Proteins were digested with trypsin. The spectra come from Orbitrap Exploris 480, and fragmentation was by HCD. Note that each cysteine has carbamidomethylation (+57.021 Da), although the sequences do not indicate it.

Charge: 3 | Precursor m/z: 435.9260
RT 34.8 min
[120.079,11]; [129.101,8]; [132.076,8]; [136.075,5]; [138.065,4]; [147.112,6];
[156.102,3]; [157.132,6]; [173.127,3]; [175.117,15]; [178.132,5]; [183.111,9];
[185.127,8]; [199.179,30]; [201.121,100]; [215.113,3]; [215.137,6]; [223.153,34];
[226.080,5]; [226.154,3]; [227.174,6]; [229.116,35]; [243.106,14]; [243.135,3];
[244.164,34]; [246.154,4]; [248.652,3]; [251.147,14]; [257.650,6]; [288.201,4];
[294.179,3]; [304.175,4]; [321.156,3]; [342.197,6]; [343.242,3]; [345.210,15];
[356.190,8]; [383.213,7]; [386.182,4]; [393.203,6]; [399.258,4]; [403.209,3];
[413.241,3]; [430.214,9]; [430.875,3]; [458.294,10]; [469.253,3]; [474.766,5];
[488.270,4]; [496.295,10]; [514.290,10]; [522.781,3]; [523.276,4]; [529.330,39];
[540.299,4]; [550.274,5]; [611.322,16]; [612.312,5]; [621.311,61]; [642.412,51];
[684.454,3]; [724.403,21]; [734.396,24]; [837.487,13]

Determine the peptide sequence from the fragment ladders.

With a charge of 3+, the precursor at m/z 435.9260 amounts to 1304.756 Da as a neutral molecule.

y series, reading in from the C-terminus, initial value water plus a proton (19.018):
y1 175.117: +156.099 = R
y2 246.154: +71.037 = A
y3 383.213: +137.059 = H
y4 496.295: +113.082 = L/I
y5 611.322: +115.027 = D
y6 724.403: +113.081 = L/I
y7 837.487: +113.084 = L/I
Final y -> MH+: 468.28 = a gap, not read here

These steps get as far as <gap 468.28>LLDLHAR, leaving the gaps open. Each L may be isoleucine.

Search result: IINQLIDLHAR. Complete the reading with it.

468.28 Da is IINQ, whose residues add up to 468.270.
Its calculated mass is 1304.756 Da, and the precursor gives 1304.756.

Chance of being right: 0.99
Peak annotations:
175.117  y1
246.154  y2
383.213  y3
496.295  y4
248.652  y4 2+
611.322  y5
724.403  y6
837.487  y7
540.299  y9 2+
227.174  b2
474.766  y8-NH3 2+
199.179  a2
Looks chimeric with: DLLAITPK [z=2] - y1 147.112, b2 229.116, y2 244.164, b3 342.197, y3 345.210, y4 458.294, y5 529.330, y6 642.412